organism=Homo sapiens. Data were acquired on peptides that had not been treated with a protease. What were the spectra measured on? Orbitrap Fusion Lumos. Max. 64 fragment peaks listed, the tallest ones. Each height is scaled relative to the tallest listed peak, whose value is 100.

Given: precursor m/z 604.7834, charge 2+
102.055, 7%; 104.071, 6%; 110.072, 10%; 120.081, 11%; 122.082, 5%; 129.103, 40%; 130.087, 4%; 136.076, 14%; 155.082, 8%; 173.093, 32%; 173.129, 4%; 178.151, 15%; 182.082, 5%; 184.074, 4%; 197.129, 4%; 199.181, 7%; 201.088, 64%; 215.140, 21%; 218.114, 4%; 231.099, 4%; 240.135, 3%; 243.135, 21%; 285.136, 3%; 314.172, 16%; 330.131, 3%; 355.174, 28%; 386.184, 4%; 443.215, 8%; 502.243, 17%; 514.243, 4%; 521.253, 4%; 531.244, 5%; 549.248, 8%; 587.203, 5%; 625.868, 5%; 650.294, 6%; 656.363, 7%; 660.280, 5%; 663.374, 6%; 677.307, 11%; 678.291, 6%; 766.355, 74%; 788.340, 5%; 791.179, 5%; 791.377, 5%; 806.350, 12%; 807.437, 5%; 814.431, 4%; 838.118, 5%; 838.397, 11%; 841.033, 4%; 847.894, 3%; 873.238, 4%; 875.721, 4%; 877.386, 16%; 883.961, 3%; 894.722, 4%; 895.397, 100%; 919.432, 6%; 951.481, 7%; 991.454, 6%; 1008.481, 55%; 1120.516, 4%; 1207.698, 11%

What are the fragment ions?
  218.114 y2 +QA
  355.174 y3 +H
  502.243 y4 +F
  766.355 y6 +YT
  895.397 y7 +E
  1008.481 y8 +I
  201.088 b2 +AE
  314.172 b3 +I
  443.215 b4 +E
  991.454 b8
  877.386 y7-H2O
  173.093 a2
  215.140 internal EI-CO
  243.135 internal EI
  285.136 internal FH
  386.184 internal TFH
  514.243 internal TFHQ
  549.248 internal YTFH
  102.055 imm. E
  110.072 imm. H
  120.081 imm. F
  136.076 imm. Y

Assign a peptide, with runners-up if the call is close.
AEIEYTFHQA
Conf.: confident

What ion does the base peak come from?
You are looking at y7 at m/z 895.397, which corresponds to the last 7 residues (EYTFHQA), charge 1+.

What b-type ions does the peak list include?
b2, b3, b4 and b8.

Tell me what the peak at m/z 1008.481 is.
Assignment for m/z 1008.481: y8, i.e. the last 8 residues (IEYTFHQA), charge 1+.

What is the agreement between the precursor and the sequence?
Expected m/z 604.7828; deviation +1.1 ppm.